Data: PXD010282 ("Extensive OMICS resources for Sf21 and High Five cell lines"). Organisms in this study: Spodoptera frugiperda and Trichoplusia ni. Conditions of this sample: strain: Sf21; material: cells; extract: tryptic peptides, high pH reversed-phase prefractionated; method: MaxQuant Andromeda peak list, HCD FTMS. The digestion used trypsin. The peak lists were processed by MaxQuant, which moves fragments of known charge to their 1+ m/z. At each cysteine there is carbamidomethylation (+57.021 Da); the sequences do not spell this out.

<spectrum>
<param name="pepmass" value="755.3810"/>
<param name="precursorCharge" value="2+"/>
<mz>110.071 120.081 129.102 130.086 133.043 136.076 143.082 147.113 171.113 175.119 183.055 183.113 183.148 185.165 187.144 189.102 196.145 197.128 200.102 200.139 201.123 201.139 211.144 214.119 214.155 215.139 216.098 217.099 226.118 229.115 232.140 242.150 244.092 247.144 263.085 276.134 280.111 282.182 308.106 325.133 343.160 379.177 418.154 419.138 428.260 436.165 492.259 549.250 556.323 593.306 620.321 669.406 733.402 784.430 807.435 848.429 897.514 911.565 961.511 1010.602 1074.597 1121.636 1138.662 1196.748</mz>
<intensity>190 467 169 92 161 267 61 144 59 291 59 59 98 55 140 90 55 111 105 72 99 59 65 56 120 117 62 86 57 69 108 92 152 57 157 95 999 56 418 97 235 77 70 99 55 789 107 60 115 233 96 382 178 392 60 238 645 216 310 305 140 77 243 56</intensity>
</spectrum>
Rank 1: CFQILDLQLM[Oxidation]GR 99%
Elemental formula: C65H108N18O19S2
Theoretical neutral mass: 1508.7480 Da
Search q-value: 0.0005
Organism: Spodoptera frugiperda
Precursor neutral mass: 1508.747 Da
Order not shown by the fragments: C1-F2
Peak assignments: {"a2": 280.111, "b3": 436.165, "y8-CH4SO": 897.514, "imm(F)": 120.081, "b2": 308.106, "y7-CH4SO": 784.430, "y6-CH4SO": 669.406, "y8": 961.511, "y9-CH4SO": 1010.602, "y1": 175.119, "y10-CH4SO": 1138.662, "y7": 848.429, "y6": 733.402, "a1": 133.043, "y9": 1074.597, "int(QI-CO)": 214.155, "y5-CH4SO": 556.323, "y2": 232.140, "y4": 492.259, "b3-NH3": 419.138, "y5": 620.321, "int(FQ)": 276.134, "int(QI)": 242.150, "y3": 379.177, "b3-H2O": 418.154, "b4": 549.250, "y4-CH4SO": 428.260}